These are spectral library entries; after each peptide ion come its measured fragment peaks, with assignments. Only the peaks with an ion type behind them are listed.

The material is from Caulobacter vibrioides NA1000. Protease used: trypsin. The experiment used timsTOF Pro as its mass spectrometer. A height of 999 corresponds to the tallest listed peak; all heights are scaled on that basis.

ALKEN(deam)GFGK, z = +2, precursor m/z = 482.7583
408.224 138 y4
430.192 33 int KEN(deam)G
442.262 65 b4
523.254 283 y5
614.312 41 b6
634.284 121 y6-H2O
635.273 39 y6-NH3
652.292 561 y6
762.378 128 y7-H2O
763.355 126 y7-NH3
780.389 999 y7
800.381 24 b8-H2O
801.366 32 b8-NH3
818.393 41 b8
893.472 259 y8
964.509 506 parent
ID confidence: 99%

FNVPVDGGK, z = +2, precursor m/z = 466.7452
245.089 24 b2-NH3
262.117 205 b2
336.188 25 y7(2+)
359.161 36 y4-NH3
376.184 183 y4
457.239 20 y5-H2O
475.247 45 y5
572.303 999 y6
671.372 131 y7
768.372 35 b8-H2O
785.415 42 y8
ID confidence: 99%